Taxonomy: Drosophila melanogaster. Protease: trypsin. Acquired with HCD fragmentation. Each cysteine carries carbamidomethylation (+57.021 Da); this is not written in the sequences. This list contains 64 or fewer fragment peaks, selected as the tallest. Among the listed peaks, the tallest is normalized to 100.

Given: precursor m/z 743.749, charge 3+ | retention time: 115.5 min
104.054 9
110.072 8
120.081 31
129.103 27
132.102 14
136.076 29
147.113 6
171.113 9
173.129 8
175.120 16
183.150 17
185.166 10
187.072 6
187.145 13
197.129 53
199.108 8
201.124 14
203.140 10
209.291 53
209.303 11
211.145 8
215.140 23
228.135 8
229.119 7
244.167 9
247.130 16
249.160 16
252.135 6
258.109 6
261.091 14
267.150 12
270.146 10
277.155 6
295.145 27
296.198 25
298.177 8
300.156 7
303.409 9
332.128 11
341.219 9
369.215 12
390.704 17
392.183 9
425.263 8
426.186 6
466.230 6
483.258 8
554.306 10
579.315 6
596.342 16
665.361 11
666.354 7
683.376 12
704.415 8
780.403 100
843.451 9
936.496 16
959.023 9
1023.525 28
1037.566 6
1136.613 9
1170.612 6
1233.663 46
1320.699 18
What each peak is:
175.12	y1
425.26	y3
554.31	y4
780.40	y6
390.70	y6 2+
936.50	y8
1023.53	y9
1136.61	y10
1233.66	y11
1320.70	y12
215.14	b2
197.13	b2-H2O
296.20	b3-H2O
187.15	a2
252.14	PTA-H2O internal
270.15	PTA internal
298.18	TVP internal
369.22	VPTA internal
483.26	PTAVN internal
596.34	PTAVNL internal
110.07	imm H
Possible sequences:
1. ITVPTAVNLSPISGVPEEHIR (confidence 99%)
Mods: none | Molecular formula: C99H165N27O31 | Theoretical neutral mass: 2228.2165 Da | Intensity explained: 46% | Bond coverage: 10 of 20 | Protein match: NADH dehydrogenase [ubiquinone] iron-sulfur protein 4, mitochondrial (ND-18, Q9VWI0) | Residues: 60-80 | Order not shown by the fragments: I1-T2, V3-L9, G14-V15, P16-E17, H19-I20